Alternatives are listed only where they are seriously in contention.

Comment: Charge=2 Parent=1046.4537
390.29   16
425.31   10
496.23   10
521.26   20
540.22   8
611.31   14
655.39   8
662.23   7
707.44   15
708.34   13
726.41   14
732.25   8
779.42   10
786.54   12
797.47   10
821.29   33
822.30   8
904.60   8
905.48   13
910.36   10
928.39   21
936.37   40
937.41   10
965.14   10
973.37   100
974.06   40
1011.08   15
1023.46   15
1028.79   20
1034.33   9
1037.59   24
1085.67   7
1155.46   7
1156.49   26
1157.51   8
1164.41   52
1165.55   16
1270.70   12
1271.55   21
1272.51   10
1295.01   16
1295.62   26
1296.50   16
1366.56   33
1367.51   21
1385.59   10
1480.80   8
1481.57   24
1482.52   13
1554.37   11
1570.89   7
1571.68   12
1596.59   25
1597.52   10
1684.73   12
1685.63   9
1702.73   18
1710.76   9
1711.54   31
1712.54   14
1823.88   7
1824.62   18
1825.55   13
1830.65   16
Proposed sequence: APVIDDDAMIDDNWMKDQ (high, 99%)
Modifications: none
Molecular formula: C88H134N22O33S2
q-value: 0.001
Protein match: DNA-directed RNA polymerase subunit beta' (rpoC2, B1XHW1)
Position in protein: 1314-1331
Precursor neutral mass: 2090.893 Da
Stretches of unproven order: P2-V3, I10-D11
Ions assigned:
390.29   16 = y3
425.31   10 = n/a
496.23   10 = b5
521.26   20 = y4
540.22   8 = n/a
611.31   14 = b6
655.39   8 = n/a
662.23   7 = n/a
707.44   15 = y5
708.34   13 = n/a
726.41   14 = b7
732.25   8 = y12-18(2+)
779.42   10 = b8-18
786.54   12 = n/a
797.47   10 = b8
821.29   33 = y6
822.30   8 = y6 isotope
904.60   8 = n/a
905.48   13 = n/a
910.36   10 = b9-18
928.39   21 = b9
936.37   40 = y7
937.41   10 = y7 isotope
965.14   10 = n/a
973.37   100 = b17(2+)
974.06   40 = n/a
1011.08   15 = y17(2+)
1023.46   15 = b10-18
1028.79   20 = n/a
1034.33   9 = y8-17
1037.59   24 = precursor-18(2+)
1085.67   7 = n/a
1155.46   7 = n/a
1156.49   26 = b11
1157.51   8 = b11 isotope
1164.41   52 = y9
1165.55   16 = y9 isotope
1270.70   12 = n/a
1271.55   21 = b12
1272.51   10 = b12 isotope
1295.01   16 = n/a
1295.62   26 = y10
1296.50   16 = y10 isotope
1366.56   33 = y11
1367.51   21 = y11 isotope
1385.59   10 = b13
1480.80   8 = n/a
1481.57   24 = y12
1482.52   13 = y12 isotope
1554.37   11 = n/a
1570.89   7 = n/a
1571.68   12 = b14
1596.59   25 = y13
1597.52   10 = y13 isotope
1684.73   12 = b15-18
1685.63   9 = n/a
1702.73   18 = b15
1710.76   9 = n/a
1711.54   31 = y14
1712.54   14 = y14 isotope
1823.88   7 = n/a
1824.62   18 = y15
1825.55   13 = y15 isotope
1830.65   16 = b16

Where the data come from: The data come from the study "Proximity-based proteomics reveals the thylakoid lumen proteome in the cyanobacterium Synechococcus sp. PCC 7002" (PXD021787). The study's record names Synechococcus sp. and Picosynechococcus sp. PCC 7002. Conditions of this sample: strain: PCC 7002; material: cells; medium: A+ medium, 37 °C, continuous light; treatment: biotin-phenol 2.5 mM 30 min then H2O2 10 mM 1 min (APEX2 labelling); extract: streptavidin enrichment of biotinylated proteins, on-bead trypsin digest. The peptides come from proteins digested with trypsin. Acquired on Q Exactive HF-X. Expect fragment mass errors of up to 0.5 m/z.